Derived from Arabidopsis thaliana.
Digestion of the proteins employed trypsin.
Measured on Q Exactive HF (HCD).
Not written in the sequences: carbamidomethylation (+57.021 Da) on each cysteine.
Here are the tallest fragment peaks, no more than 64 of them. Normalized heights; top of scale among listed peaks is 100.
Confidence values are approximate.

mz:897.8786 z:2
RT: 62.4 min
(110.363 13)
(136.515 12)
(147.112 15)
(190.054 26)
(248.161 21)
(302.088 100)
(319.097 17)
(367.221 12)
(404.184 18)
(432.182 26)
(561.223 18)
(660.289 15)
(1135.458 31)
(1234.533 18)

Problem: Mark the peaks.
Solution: y1 +K 147.112, y2 +T 248.161, y10 1135.458, y11 +V 1234.533, b1 +(ac)-M(ox) 190.054, b2 +E 319.097, b3 +I 432.182, b4 +E 561.223, b5 +V 660.289, a3 404.184

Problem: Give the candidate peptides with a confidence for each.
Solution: (ac)-M(ox)EIEVSCSTHDAETK (very high, 99%)